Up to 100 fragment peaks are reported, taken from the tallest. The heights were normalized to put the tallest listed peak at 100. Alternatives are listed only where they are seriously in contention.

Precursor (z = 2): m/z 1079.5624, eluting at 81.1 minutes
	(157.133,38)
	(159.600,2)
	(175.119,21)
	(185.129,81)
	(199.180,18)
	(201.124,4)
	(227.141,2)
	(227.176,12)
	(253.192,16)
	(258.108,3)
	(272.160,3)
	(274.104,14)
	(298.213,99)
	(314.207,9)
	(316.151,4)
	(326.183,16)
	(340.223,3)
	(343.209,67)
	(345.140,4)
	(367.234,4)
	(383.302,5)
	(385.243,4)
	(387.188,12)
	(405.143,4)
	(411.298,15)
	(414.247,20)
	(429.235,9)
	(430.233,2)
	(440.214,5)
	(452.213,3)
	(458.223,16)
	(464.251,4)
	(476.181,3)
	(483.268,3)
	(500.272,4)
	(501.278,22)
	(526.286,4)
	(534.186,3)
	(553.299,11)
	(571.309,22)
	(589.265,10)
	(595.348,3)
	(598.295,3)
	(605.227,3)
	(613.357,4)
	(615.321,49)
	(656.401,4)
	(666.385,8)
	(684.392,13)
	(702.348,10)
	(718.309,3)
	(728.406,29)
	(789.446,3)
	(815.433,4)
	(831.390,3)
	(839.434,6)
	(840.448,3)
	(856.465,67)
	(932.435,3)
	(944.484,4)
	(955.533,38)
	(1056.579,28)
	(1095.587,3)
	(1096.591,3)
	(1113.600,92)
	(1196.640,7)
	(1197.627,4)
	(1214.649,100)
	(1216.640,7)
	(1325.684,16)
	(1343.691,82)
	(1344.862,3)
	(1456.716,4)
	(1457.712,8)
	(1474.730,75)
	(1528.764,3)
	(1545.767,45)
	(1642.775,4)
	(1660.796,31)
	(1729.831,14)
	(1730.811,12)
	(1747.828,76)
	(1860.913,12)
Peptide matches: no peptide assigned

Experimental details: Species sampled: Cajanus cajan. The sample: material: leaf. Proteins were cut into peptides with trypsin. Instrument | Q Exactive HF.